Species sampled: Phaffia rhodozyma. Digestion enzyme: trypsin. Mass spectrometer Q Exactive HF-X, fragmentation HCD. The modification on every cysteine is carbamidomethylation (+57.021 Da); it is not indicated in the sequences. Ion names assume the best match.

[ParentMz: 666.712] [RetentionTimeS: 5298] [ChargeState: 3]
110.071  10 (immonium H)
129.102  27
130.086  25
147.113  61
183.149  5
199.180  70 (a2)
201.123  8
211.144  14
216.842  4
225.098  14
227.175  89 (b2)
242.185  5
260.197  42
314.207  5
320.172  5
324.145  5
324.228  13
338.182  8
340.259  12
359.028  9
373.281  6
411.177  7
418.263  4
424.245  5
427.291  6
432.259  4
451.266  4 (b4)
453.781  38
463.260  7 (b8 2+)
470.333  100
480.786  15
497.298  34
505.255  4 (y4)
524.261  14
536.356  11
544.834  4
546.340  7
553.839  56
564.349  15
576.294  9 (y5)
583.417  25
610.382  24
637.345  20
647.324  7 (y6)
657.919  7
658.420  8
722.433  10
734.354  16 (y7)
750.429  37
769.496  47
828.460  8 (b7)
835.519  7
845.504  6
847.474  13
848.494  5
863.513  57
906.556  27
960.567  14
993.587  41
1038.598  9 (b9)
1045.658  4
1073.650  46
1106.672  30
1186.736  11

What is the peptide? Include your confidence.
LLHSTYLPLILSAAACVR
P(correct): 0.99
Alternative assignments: -

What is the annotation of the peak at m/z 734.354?
At m/z 734.354: y7, corresponding to the last 7 residues (SAAACVR), charge 1+.

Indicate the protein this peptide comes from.
Vacuolar protein 8 (A0A0F7STC1), residues 292 to 309.

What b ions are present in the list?
b2, b4, b7, b8 and b9.

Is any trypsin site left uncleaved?
No missed sites.